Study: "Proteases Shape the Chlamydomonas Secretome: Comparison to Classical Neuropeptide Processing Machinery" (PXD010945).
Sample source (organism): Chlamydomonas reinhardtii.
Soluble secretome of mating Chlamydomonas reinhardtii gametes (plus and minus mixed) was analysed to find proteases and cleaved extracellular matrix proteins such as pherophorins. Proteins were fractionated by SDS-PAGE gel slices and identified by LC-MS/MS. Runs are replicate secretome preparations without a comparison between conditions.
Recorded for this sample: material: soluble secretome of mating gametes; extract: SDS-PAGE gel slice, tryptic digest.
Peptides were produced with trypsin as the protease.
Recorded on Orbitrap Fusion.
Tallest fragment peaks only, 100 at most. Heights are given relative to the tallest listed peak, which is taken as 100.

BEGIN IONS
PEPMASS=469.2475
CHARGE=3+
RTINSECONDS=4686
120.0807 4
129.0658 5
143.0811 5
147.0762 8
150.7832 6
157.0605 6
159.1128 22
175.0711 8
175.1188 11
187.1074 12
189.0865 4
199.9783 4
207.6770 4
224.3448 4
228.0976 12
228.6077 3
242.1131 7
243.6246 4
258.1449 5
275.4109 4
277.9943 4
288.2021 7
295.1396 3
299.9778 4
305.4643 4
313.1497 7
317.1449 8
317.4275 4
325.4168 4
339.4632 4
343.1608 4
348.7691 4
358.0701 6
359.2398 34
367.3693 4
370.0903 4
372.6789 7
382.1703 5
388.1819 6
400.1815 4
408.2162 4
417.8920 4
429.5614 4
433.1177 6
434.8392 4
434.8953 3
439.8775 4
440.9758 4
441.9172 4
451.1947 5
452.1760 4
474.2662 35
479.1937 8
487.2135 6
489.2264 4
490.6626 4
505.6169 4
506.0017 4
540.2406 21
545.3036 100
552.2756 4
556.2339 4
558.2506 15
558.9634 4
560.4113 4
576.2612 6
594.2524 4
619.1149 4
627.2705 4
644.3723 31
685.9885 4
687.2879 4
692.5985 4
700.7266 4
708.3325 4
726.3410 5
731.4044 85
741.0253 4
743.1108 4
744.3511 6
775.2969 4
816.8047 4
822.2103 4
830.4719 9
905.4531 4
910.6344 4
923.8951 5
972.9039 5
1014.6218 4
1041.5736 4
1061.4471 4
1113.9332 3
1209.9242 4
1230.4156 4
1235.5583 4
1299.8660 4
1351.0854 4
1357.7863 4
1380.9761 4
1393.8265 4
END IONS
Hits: {"SSAASTAVSVADAIR": "99%"}
Theoretical neutral mass: 1404.7209 Da
Precursor error: -0.1 ppm
Explained intensity: 55%
Source protein: malate dehydrogenase (NADP(+)) (NADP-mdh, Q9FNS5)
Location: 303-317
Neutral mass: 1404.721 Da
Ions assigned: 143.0811 [AA internal], 147.0762 [a2], 157.0605 [b2-H2O], 159.1128 [VS-CO internal], 175.0711 [b2], 175.1188 [y1], 187.1074 [VS internal], 189.0865 [ST internal], 228.0976 [b3-H2O], 258.1449 [AVS internal], 288.2021 [y2], 317.1449 [b4], 359.2398 [y3], 474.2662 [y4], 487.2135 [b6-H2O], 545.3036 [y5], 558.2506 [b7-H2O], 576.2612 [b7], 644.3723 [y6], 731.4044 [y7], 744.3511 [b9-H2O], 830.4719 [y8]